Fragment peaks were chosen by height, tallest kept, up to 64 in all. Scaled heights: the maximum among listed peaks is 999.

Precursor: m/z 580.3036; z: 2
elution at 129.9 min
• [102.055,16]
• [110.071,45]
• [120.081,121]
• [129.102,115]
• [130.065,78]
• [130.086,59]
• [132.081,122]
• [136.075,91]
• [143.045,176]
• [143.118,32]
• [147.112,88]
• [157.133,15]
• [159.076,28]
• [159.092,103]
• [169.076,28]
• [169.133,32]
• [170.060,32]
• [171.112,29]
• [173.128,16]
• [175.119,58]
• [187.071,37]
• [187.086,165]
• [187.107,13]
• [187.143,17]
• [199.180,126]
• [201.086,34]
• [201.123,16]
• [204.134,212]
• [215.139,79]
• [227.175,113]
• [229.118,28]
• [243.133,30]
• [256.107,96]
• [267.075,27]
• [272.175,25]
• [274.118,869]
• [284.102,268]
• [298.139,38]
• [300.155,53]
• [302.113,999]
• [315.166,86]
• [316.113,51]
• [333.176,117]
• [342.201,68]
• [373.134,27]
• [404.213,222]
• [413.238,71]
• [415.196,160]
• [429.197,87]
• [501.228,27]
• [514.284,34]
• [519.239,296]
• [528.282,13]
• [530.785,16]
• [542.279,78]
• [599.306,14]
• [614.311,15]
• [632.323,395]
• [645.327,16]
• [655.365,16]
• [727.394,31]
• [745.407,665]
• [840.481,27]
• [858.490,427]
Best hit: DWILIDAEGK
How sure: 99%
Modified residues: none
Formula: C53H82N12O17
Calculated mass: 1158.5921 Da
Mass error: +0.5 ppm
Matched intensity: 80%
Backbone bonds with an ion: 8 of 9
Neutral mass: 1158.593 Da
Interpreted peaks:
b2+ 302.11
a2+ 274.12
y7+ 745.41
y8+ 858.49
y6+ 632.32
y5+ 519.24
b2-H2O+ 284.10
y4+ 404.21
y2+ 204.13
b3+ 415.20
int IL-CO 199.18
y3+ 333.18
y1-H2O+ 129.10
int IL 227.18
imm W 159.09
y1+ 147.11
int IDAE 429.20
y3-H2O+ 315.17
int LIDA 413.24
int LID 342.20
y1-NH3+ 130.09
int IDA 300.16
int DAE 316.11
int DA 187.07
int AE 201.09
y7-H2O+ 727.39
int DA-CO 159.08
int ID 229.12
y8-H2O+ 840.48
int DAEG 373.13
y5-H2O+ 501.23
imm E 102.06
int ID-CO 201.12
y6-H2O+ 614.31
b4+ 528.28
y2-NH3+ 187.11

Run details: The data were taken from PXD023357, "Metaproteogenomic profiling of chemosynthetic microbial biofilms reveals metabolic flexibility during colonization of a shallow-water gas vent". The sample: organism: microbial mat metagenome (Epsilon- and Gammaproteobacteria); material: filamentous microbial biofilm; setting: shallow-water marine gas vent, about 3 m depth; extract: total protein, Laemmli buffer and urea, in-gel trypsin digest; method: label-free nanoLC-MS/MS, C18, Q Exactive HF, data-dependent acquisition. Digest: trypsin.